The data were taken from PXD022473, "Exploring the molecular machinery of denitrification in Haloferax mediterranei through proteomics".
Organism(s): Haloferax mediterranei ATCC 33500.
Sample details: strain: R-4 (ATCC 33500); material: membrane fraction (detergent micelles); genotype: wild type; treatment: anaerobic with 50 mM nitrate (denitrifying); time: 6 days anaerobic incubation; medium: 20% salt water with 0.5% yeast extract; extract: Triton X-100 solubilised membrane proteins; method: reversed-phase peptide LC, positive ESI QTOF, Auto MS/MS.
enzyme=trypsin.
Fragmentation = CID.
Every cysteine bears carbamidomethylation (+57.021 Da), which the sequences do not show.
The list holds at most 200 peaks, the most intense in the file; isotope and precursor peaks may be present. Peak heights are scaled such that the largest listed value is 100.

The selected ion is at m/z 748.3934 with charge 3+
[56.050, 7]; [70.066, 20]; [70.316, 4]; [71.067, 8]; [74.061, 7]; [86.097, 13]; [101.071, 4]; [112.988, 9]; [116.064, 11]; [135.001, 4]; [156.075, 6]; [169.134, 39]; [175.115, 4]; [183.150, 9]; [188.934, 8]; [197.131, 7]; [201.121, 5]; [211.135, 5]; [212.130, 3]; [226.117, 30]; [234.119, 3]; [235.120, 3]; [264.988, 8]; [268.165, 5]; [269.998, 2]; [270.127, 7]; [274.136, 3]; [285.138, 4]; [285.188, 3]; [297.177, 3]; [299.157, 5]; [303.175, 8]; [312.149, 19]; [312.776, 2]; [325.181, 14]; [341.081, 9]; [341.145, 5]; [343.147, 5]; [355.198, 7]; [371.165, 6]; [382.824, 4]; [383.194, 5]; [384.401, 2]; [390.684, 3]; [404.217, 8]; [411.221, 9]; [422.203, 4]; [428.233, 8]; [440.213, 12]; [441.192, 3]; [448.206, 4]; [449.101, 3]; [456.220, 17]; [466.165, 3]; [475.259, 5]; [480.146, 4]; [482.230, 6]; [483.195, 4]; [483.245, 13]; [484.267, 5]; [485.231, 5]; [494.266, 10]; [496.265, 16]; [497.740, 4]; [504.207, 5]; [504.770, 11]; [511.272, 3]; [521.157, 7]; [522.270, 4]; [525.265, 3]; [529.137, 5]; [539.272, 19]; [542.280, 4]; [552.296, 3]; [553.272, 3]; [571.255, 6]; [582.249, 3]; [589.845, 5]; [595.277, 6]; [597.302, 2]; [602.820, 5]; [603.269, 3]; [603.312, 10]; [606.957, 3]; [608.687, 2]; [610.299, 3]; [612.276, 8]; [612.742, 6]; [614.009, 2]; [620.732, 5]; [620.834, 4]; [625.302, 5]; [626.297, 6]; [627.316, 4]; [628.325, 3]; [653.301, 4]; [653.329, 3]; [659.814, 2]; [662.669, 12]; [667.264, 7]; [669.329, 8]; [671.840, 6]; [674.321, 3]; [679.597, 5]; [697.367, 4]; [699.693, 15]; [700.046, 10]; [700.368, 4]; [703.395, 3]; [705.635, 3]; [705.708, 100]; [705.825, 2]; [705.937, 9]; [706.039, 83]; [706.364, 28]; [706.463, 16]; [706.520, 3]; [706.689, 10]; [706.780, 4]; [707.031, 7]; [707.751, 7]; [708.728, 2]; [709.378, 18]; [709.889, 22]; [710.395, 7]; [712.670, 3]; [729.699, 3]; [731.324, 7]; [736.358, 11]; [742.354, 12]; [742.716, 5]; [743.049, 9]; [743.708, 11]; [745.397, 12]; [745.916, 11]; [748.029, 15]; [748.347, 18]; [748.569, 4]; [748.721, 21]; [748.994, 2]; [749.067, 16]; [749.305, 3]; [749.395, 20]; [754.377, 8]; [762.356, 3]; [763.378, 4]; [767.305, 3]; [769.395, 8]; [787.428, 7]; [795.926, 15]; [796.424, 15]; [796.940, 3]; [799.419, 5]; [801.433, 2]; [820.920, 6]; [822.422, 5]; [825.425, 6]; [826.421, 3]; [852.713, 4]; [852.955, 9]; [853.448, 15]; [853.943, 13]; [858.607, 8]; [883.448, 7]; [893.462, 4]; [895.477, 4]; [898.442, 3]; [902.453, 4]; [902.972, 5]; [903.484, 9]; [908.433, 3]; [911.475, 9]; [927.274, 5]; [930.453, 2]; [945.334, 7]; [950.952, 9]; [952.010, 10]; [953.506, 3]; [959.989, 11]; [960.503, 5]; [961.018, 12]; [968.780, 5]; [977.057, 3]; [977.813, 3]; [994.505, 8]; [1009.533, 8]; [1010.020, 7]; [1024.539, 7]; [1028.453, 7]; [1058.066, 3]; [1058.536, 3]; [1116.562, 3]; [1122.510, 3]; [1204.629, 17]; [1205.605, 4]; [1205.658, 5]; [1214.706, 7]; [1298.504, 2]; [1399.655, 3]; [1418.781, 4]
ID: GAPVDVNTATLPIGDLPHATQR
Match confidence: 0.99
Mods: none; Molecular formula: C97H159N29O32; Calculated monoisotopic mass: 2242.1706 Da; Error: -5.4 ppm; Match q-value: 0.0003; Precursor neutral mass: 2242.158 Da; Order not fixed by the main ion series: G1-A2, T10-L11, P12-I13, G14-L16, P17-H18
Annotation: 70.066 = Imm-P, 74.061 = Imm-T, 86.097 = Imm-L/I, 101.071 = a2, 175.115 = y1, 226.117 = b3, 268.165 = APV internal, 274.136 = TAT internal, 303.175 = y2, 325.181 = b4, 404.217 = y3, 411.221 = PVDV internal, 422.203 = b5-18, 440.213 = b5, 475.259 = y4, 525.265 = PVDVN internal, 539.272 = b6, 602.820 = y11(2+), 653.329 = b7, 705.708 = y20(3+), 706.039 = y20(3+) isotope, 709.378 = y6, 709.889 = y13(2+), 710.395 = y13(2+) isotope, 736.358 = b8-18, 742.716 = parent-17(3+), 743.049 = parent-17(3+) isotope, 745.397 = y14(2+), 754.377 = b8, 787.428 = y15-17(2+), 795.926 = y15(2+), 796.424 = y15(2+) isotope, 825.425 = b9, 826.421 = b9 isotope, 852.955 = y16(2+), 893.462 = y17-18(2+), 908.433 = b10-18, 911.475 = b19-18(2+), 959.989 = y18(2+), 994.505 = y9, 1009.533 = y19(2+), 1058.066 = y20(2+), 1204.629 = y11, 1418.781 = y13